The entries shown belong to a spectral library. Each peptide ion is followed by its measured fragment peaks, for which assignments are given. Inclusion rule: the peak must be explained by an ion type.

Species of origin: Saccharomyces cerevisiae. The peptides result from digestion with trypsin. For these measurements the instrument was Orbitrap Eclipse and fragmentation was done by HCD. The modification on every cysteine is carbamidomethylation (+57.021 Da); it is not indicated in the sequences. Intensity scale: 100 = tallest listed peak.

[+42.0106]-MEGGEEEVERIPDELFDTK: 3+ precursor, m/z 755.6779
169.060 8 internal-EG-H2O
174.058 29 b1
187.071 19 internal-EG
230.149 6 y2-H2O
244.092 8 internal-EGG
248.160 52 y2
303.100 18 b2
342.128 6 internal-PDE
360.122 14 b3
363.187 15 y3
373.135 8 internal-EGGE
417.143 8 b4
482.735 16 y8²⁺
510.255 15 y4
514.262 6 internal-EVER
617.327 11 y10²⁺
623.338 9 y5
681.847 16 y11²⁺
717.306 10 internal-PDELFD
731.383 22 y12²⁺
752.383 18 y6
786.894 6 y13-H2O²⁺
795.903 30 y13²⁺
851.413 8 y14-H2O²⁺
860.424 32 y14²⁺
867.411 8 y7
924.945 11 y15²⁺
946.452 6 y8-H2O
953.455 31 y16²⁺
964.460 70 y8
972.961 8 y17-H2O²⁺
973.468 11 y17-H2O²⁺ iso1
981.967 100 y17²⁺
1037.482 22 y18-H2O²⁺
1046.487 50 y18²⁺
1077.540 6 y9
1188.483 9 b10
1301.566 7 b11
Certainty: 99%